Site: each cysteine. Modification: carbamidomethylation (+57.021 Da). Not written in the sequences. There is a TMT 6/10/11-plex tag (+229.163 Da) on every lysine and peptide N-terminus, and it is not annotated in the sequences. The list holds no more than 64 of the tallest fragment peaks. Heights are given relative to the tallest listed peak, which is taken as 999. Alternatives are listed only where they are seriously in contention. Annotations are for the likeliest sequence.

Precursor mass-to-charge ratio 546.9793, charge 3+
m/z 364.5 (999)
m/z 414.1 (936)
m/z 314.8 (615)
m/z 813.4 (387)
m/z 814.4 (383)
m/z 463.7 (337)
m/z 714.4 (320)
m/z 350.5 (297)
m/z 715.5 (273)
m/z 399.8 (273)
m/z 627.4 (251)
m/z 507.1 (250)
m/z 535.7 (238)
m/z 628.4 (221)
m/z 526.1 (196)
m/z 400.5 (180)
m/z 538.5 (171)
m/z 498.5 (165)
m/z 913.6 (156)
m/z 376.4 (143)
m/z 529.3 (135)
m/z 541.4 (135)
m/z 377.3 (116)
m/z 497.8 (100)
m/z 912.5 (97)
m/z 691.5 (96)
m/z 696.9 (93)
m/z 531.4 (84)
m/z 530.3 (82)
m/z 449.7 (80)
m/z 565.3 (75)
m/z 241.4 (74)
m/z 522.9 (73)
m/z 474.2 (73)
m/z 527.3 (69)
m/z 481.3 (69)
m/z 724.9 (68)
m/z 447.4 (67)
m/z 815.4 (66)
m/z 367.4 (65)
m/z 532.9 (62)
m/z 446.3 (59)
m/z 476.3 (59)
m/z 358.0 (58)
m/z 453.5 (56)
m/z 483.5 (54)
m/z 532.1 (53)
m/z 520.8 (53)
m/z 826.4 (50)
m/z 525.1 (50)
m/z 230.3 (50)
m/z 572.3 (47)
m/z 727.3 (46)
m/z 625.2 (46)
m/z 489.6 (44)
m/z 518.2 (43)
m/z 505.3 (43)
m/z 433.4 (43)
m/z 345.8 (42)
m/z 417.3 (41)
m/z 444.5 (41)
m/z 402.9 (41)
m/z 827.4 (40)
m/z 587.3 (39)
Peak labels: 417.3: y3 +LER | 530.3: y4 +I | 627.4: y5 +P | 714.4: y6 +S | 813.4: y7 +V | 912.5: y8 +V | 481.3: b2 +HN | 314.8: b3++ +M(+15.99) | 727.3: b4 +V | 364.5: b4++ | 826.4: b5 +V | 414.1: b5++ | 463.7: b6++ +V | 507.1: b7++ +S
Leading candidate: HNM(+15.99)VVVSPILER, 0.99
Formula: C69[13C]4H124N19[15N]O20S
Bonds covered: 8 of 11
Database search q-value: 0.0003
Organism: Mus musculus
Precursor neutral mass: 1637.916 Da

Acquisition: Taxon: Mus musculus. Sample conditions: material: liver; strain: Collaborative Cross inbred strains (mixed); mixed: 10 Collaborative Cross mice of both sexes plus pooled reference channel. The proteins had been digested by trypsin. MS2 spectra: CID, acquired on Orbitrap Fusion Lumos. Fragments were measured at unit resolution, so match them within 0.5 m/z.